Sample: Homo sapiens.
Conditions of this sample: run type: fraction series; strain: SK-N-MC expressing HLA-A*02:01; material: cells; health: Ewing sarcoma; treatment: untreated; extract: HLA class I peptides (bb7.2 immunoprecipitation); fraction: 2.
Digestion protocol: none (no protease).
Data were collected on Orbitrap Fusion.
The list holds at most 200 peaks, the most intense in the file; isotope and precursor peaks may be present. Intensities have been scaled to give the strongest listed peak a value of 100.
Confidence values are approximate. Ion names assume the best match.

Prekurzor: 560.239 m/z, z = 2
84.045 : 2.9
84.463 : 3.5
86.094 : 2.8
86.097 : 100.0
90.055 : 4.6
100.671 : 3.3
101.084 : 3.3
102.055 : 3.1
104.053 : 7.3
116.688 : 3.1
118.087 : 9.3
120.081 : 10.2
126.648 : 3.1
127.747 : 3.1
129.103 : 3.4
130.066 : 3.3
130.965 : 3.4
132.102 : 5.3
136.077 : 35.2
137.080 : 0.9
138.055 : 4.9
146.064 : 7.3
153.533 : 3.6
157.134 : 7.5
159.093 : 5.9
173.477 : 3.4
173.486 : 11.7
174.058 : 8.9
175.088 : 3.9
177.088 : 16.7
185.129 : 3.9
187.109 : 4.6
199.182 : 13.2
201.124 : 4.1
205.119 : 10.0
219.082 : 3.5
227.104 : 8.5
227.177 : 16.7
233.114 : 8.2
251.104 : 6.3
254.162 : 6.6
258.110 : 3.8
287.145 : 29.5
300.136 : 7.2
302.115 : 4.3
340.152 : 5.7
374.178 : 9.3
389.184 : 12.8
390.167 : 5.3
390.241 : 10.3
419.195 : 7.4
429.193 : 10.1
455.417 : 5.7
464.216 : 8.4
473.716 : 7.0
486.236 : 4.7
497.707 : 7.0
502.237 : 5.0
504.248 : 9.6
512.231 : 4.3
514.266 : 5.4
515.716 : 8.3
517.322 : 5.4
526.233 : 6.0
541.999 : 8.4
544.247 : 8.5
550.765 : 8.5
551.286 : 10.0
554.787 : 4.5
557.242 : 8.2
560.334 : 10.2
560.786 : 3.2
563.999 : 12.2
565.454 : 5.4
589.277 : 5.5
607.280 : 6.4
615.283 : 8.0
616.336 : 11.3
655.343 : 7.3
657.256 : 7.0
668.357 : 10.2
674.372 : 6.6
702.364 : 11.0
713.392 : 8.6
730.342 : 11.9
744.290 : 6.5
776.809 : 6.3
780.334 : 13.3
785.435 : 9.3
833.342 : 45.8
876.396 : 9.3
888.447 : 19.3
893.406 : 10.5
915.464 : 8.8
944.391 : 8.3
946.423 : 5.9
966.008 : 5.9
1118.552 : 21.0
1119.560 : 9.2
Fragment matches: 86.097 imm L/I; 90.055 y1; 104.053 imm M; 136.077 imm Y; 137.080 imm Y iso1; 146.064 a1; 174.058 b1; 177.088 y2; 287.145 b2; 340.152 y3; 374.178 b3; 544.247 b5-H2O; 615.283 b6-H2O; 780.334 b7; 833.342 y8; 946.423 y9
Ranking:
#1 (ac)-MLSSTAM(ox)YSA 99%
Modifications: acetylation on the N-terminus and oxidation on M7 | Theoretical neutral mass: 1118.4624 Da | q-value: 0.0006 | Taxon: Homo sapiens | Order not shown by the fragments: S4-M7